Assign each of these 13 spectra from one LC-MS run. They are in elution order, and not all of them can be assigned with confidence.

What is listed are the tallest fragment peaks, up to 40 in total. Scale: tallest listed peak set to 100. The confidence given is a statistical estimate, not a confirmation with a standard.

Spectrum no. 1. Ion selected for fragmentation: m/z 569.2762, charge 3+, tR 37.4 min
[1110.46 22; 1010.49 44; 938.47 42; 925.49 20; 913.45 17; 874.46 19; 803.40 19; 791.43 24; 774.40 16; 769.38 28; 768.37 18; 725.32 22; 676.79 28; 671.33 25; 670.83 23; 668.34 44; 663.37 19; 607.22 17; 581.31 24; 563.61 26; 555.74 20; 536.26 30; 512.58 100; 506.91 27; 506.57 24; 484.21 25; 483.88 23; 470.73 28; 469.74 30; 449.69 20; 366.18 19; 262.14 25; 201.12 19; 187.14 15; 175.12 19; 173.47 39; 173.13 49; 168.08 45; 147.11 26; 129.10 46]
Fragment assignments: nothing assigned
Candidate: not identified

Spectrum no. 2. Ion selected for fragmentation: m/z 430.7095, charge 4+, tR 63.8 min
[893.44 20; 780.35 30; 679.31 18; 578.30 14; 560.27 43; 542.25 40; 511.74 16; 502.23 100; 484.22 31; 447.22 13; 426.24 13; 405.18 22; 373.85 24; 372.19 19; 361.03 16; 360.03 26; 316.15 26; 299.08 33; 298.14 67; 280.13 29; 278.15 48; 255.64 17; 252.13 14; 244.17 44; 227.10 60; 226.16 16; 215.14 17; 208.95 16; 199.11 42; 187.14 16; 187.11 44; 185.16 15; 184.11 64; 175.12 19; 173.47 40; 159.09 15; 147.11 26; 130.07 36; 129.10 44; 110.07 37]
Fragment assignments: 110.07 (Imm-H), 129.10 (y1-H2O), 147.11 (y1), 159.09 (Imm-W), 187.14 (internal IT-CO), 215.14 (internal IT), 226.16 (y2-H2O), 227.10 (y5^3), 244.17 (y2), 298.14 (b2-H2O), 299.08 (internal HC[Carboxymethyl]), 316.15 (b2), 373.85 (y9^3), 405.18 (y3), 447.22 (y7^2), 484.22 (b3-H2O), 502.23 (b3), 511.74 (y8^2), 542.25 (y4), 560.27 (y9^2), 578.30 (internal PEITH), 679.31 (y5), 780.35 (y6), 893.44 (y7)
Candidate: EK[Carboxymethyl]WVPEITHHC[Carboxymethyl]PK
Estimated probability: 0.75

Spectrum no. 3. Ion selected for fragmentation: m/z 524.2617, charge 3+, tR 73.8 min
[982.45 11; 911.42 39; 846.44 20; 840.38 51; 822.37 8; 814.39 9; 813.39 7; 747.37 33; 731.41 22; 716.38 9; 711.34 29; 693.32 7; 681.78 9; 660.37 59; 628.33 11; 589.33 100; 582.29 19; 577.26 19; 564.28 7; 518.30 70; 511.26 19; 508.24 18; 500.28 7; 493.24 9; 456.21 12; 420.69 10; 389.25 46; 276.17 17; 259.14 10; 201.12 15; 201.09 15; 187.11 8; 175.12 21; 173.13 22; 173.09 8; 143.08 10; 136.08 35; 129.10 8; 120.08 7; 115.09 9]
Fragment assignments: nothing assigned
Candidate: unknown

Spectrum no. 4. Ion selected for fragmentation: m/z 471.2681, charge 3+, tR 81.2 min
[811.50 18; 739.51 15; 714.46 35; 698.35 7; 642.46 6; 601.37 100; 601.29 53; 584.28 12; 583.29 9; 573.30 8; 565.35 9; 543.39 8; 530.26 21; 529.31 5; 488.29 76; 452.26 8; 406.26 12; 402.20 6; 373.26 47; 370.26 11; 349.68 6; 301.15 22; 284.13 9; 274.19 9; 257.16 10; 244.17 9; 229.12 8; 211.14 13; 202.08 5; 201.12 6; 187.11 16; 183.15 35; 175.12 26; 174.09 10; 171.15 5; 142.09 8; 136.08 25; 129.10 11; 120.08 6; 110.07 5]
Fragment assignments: 175.12 (y1), 183.15 (internal PI-CO), 201.12 (internal ID-CO), 211.14 (internal PI), 229.12 (internal ID), 257.16 (y2-NH3), 274.19 (y2), 284.13 (b2-NH3), 301.15 (b2), 349.68 (b7^2), 373.26 (y3), 402.20 (b3), 406.26 (y7^2), 488.29 (y4), 530.26 (b5), 573.30 (a6), 583.29 (b6-H2O), 584.28 (b6-NH3), 601.29 (b6), 601.37 (y5), 698.35 (b7), 714.46 (y6), 811.50 (y7)
Candidate: NK[Carboxymethyl]TGAAPIIDVVR
Estimated probability: 0.75

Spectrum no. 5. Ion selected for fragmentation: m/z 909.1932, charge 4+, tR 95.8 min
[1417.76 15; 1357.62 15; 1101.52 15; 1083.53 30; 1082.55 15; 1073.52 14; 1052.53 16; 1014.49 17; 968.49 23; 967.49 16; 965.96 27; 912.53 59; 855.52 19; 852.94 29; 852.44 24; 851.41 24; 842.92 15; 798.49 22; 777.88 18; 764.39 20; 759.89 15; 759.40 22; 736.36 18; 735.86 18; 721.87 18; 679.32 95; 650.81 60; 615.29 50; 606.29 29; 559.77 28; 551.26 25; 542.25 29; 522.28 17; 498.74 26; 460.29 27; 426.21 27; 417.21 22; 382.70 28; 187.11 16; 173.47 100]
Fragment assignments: 382.70 (b6^2), 417.21 (b7-H2O^2), 426.21 (b7^2), 460.29 (y4), 498.74 (b8-H2O^2), 522.28 (b4), 542.25 (b9-H2O^2), 551.26 (b9^2), 606.29 (b10-H2O^2), 615.29 (b10^2), 650.81 (b11^2), 679.32 (b12^2), 735.86 (b13^2), 736.36 (b13^2 M+1), 759.40 (y15^2), 764.39 (b6), 777.88 (b14-NH3^2), 798.49 (y7), 851.41 (b7), 852.44 (y16^2), 852.94 (y16^2 M+1), 855.52 (y8), 912.53 (y9), 965.96 (b17^2), 967.49 (y18^2), 1014.49 (b8), 1073.52 (y20-H2O^2), 1082.55 (y20^2), 1101.52 (b9), 1357.62 (b12)
Candidate: RVEHNQSYSQAGITETEWTSGSSK[Carboxymethyl]GGPLQALTR
Estimated probability: 0.70

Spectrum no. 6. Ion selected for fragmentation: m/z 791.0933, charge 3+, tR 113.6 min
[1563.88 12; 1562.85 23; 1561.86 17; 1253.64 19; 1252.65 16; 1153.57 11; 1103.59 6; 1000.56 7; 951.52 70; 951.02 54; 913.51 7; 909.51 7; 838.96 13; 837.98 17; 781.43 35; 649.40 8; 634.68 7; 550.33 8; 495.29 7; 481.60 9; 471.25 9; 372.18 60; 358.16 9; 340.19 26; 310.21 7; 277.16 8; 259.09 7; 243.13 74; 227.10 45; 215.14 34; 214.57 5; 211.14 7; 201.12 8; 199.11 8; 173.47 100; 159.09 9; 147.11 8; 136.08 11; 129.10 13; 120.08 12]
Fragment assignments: 129.10 (y1-H2O), 136.08 (Imm-Y), 147.11 (y1), 199.11 (internal PE-CO), 211.14 (internal LP), 215.14 (a2), 227.10 (internal PE), 243.13 (b2), 259.09 (internal EE), 340.19 (internal PEL), 358.16 (internal EEV), 372.18 (b3), 471.25 (b4), 495.29 (y4), 550.33 (internal PELPL), 781.43 (y13^2), 837.98 (y14^2), 909.51 (y7), 951.02 (y16^2), 951.52 (y16^2 M+1), 1000.56 (y17^2), 1153.57 (y9), 1252.65 (y10), 1561.86 (y13), 1562.85 (y13 M+1)
Candidate: IEEVPELPLVVEDK[Carboxymethyl]VEGYKK
Estimated probability: 0.60
Also possible: IEEVPELPLVVEDKVEGYK[Carboxymethyl]K [0.10]
Too few site-determining ions to place the modification firmly.

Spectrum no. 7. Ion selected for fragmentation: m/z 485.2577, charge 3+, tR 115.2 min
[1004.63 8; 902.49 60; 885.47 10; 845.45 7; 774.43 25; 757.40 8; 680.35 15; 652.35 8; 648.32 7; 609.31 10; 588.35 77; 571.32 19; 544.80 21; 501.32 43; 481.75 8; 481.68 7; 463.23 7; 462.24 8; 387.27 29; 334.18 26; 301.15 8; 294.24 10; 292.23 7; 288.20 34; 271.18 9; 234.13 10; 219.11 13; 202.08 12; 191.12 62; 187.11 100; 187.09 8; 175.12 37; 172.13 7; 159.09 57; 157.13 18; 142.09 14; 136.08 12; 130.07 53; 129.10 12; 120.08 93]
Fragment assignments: 120.08 (Imm-F), 159.09 (Imm-W), 175.12 (y1), 191.12 (a2), 202.08 (internal SN), 219.11 (b2), 271.18 (y2-NH3), 288.20 (y2), 301.15 (internal SNV), 334.18 (internal FK[Carboxymethyl]), 387.27 (y3), 462.24 (internal FK[Carboxymethyl]GA), 501.32 (y4), 544.80 (y9^2), 571.32 (y5-NH3), 588.35 (y5), 609.31 (b5), 652.35 (a6), 680.35 (b6), 757.40 (y6-NH3), 774.43 (y6), 845.45 (y7), 885.47 (y8-NH3), 902.49 (y8)
Candidate: AFFK[Carboxymethyl]GAWSNVLR
Estimated probability: 0.75

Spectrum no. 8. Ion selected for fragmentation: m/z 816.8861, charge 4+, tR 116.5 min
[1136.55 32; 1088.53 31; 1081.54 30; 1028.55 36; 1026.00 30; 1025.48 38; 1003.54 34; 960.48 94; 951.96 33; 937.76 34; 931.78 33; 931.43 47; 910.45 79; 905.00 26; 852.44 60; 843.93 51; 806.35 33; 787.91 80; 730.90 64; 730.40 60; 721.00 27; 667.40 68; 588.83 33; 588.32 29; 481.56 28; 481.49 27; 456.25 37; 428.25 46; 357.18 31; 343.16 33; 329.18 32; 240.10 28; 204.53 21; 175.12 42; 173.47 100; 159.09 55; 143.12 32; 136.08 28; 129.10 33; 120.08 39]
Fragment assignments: 120.08 (Imm-F), 136.08 (Imm-Y), 143.12 (a2), 159.09 (Imm-W), 175.12 (y1), 343.16 (b4), 357.18 (internal AGDL), 428.25 (a5), 456.25 (b5), 588.32 (y9^2), 667.40 (y5), 730.40 (y12^2), 787.91 (y13^2), 843.93 (y14-NH3^2), 852.44 (y14^2), 951.96 (y16-NH3^2), 960.48 (y16^2), 1028.55 (y8)
Candidate: VAGDLPYGWEQETDEN[Deamidated]GQVFFVDHINKR
Estimated probability: 0.90

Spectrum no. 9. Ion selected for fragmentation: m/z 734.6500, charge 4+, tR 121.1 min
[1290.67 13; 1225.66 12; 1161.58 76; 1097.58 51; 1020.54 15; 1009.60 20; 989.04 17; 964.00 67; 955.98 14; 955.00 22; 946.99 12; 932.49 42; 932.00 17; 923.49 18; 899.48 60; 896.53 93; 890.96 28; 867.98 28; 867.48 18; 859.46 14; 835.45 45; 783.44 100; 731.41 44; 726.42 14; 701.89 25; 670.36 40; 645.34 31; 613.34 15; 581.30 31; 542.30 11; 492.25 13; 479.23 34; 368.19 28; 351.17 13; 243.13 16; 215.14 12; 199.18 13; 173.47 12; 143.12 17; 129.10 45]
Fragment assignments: 143.12 (a2), 215.14 (internal LE-CO), 243.13 (internal LE), 542.30 (b5), 581.30 (y10^2), 613.34 (y11-CH4SO^2), 645.34 (y11^2), 670.36 (b7), 701.89 (y12^2), 731.41 (y7), 783.44 (b8), 835.45 (y15^2), 867.48 (y16-CH4SO^2), 867.98 (y16-CH4SO^2 M+1), 890.96 (y16-NH3^2), 896.53 (b9), 899.48 (y16^2), 932.00 (y17-CH4SO^2), 955.00 (y17-H2O^2), 964.00 (y17^2), 1009.60 (b10), 1020.54 (y18^2), 1097.58 (y10-CH4SO), 1161.58 (y10)
Candidate: GIDKQGALLLEQD[Dehydrated]GIIKPWM[Oxidation]GGEISLR
Estimated probability: 0.35

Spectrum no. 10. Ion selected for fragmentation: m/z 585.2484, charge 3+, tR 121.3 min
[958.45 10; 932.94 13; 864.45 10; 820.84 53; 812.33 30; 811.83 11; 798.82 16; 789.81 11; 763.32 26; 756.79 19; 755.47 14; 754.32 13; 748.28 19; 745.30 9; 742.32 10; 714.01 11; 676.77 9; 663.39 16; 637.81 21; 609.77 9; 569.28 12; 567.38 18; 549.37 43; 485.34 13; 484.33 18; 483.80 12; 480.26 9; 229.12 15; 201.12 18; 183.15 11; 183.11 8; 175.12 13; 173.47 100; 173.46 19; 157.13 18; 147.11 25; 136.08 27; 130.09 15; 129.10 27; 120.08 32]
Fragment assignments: 120.08 (Imm-F), 129.10 (y1-H2O), 130.09 (y1-NH3), 147.11 (y1), 201.12 (a2), 229.12 (b2), 754.32 (y13-H2O^2), 763.32 (y13^2), 811.83 (y14-H2O^2), 820.84 (y14^2), 864.45 (y8)
Candidate: IDC[Carboxymethyl]FSEVPTSVFGEK, carrying a calcium ion in place of two protons (+37.947 Da) at an undetermined site
Estimated probability: 0.40

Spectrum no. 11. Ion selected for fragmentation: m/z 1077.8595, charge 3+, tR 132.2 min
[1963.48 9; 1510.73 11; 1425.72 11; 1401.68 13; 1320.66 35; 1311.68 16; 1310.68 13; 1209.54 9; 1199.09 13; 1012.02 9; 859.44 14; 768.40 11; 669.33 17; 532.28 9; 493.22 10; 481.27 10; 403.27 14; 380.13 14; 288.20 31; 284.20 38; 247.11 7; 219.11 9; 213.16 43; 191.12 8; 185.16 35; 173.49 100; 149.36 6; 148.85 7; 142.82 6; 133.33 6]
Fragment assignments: 185.16 (a2), 191.12 (internal AF-CO), 213.16 (b2), 219.11 (internal AF), 284.20 (b3), 288.20 (y2), 380.13 (internal AFC[Carboxymethyl]), 532.28 (y4), 669.33 (y5), 768.40 (y6), 1012.02 (y19^2), 1209.54 (b11), 1310.68 (y12), 1311.68 (y12 M+1), 1320.66 (y25^2), 1425.72 (y13)
Candidate: LVAFC[Carboxymethyl]PFASSQVALENAN[Deamidated]AVSEGVVHEDLR
Estimated probability: 0.65
Also possible: LVAFC[Carboxymethyl]PFASSQVALEN[Deamidated]ANAVSEGVVHEDLR [0.20]
Too few site-determining ions to place the modification firmly.

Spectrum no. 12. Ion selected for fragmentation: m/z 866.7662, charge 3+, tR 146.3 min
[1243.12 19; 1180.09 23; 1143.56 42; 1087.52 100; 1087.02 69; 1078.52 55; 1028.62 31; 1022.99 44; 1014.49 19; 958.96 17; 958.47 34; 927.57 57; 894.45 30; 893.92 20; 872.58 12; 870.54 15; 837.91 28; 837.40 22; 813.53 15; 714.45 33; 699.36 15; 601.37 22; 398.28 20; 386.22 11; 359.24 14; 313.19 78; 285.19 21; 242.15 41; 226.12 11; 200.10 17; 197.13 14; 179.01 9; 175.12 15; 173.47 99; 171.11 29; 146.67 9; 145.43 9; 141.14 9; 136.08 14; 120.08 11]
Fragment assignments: 136.08 (Imm-Y), 171.11 (b2), 175.12 (y1), 200.10 (internal GAA), 242.15 (b3), 285.19 (a4), 313.19 (b4), 601.37 (y5), 714.45 (y6), 813.53 (y7), 870.54 (y8), 927.57 (y9), 958.47 (y17^2), 1014.49 (y18-NH3^2), 1022.99 (y18^2), 1028.62 (y10), 1078.52 (y19-NH3^2), 1087.02 (y19^2), 1087.52 (y19^2 M+1), 1143.56 (y20^2), 1243.12 (y23^2)
Candidate: IGAAIQEELGYNC[Carboxymethyl]QTGGVIAEILR plus a sodium ion in place of a proton (+21.982 Da), site not determined
Estimated probability: 0.90

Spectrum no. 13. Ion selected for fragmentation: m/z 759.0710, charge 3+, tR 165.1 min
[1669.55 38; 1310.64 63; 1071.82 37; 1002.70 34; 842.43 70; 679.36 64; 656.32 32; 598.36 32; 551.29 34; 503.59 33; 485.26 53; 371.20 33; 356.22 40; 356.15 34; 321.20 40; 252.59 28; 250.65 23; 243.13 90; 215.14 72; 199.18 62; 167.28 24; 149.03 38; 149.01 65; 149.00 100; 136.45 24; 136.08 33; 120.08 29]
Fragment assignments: nothing assigned
Candidate: none found

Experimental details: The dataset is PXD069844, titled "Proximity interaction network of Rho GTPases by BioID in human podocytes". The sample was obtained from Homo sapiens. Sample conditions: material: immortalized podocytes, streptavidin pulldown; treatment: BioID bait Cdc42; genotype: wild type. Digest: trypsin. Instrument | Orbitrap Fusion.